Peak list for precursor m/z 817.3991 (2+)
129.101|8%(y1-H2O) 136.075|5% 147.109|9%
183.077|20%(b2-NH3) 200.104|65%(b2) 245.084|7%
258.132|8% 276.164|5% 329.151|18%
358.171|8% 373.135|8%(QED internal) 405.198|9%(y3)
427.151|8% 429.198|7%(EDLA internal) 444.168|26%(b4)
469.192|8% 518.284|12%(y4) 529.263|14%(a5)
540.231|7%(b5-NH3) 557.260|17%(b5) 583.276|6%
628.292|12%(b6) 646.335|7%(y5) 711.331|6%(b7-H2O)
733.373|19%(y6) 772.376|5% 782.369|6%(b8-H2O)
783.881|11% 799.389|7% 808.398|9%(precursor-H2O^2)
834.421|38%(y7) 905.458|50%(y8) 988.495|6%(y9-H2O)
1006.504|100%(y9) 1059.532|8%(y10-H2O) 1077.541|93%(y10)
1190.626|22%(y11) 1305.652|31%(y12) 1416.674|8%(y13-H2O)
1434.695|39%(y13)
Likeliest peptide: AQEDLATATSQLEEK
Match probability: 99%
Runners-up: none
Mods: none
Elemental formula: C67H112N18O29
Calculated monoisotopic mass: 1632.7843 Da
Mass error: -0.4 ppm
Matched intensity: 86%
Bonds covered: 11 of 14
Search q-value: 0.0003
From protein: Tropomyosin (A8D2L1)
Location: 60-74
Precursor neutral mass: 1632.784 Da
Residues the ladder does not order: A1-Q2, E13-K15

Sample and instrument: Species sampled: Heligmosomoides polygyrus bakeri. L4 larvae collected 6 days post infection, cultured in vitro by sex; excretory-secretory proteins trypsin digested; LC-MS/MS on LTQ Orbitrap Elite (HCD); Mascot search against NCBInr Nematoda. Sample conditions: material: excretory-secretory products; time: L4 stage (6 days post infection). Cleavage enzyme: trypsin. The experiment used LTQ Orbitrap Elite as its mass spectrometer.